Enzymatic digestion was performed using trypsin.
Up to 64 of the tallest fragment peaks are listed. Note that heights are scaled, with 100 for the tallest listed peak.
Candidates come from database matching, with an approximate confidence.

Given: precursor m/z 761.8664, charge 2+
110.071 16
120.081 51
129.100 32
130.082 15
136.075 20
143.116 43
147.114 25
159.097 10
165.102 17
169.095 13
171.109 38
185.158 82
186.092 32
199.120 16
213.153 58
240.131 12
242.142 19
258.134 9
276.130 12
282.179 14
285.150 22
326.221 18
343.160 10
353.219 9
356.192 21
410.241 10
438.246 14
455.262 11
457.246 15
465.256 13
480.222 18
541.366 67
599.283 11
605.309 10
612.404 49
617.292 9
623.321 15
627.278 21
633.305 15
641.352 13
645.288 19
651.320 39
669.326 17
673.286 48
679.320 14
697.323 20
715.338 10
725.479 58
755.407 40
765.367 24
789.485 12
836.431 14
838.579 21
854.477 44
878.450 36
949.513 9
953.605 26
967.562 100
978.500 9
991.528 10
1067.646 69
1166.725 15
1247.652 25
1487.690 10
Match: DTSNNILNWGFNK
Estimated confidence: high
Modifications: none
Calculated mass: 1521.7212 Da
Backbone bonds with an ion: 5 of 12
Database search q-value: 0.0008
Fragment matches:
120.08	imm. F
651.32	y_5
878.45	y_7
147.11	y_1
765.37	y_6
627.28	b_6-H2O
645.29	b_6
991.53	y_8
617.29	a_6
Likely also present: AVANVNDIIAPALIK [z=2] - b_4 356.19, b_5 455.26, y_5 541.37, y_6 612.40, y_8 838.58, y_9 953.61, y_10 1067.65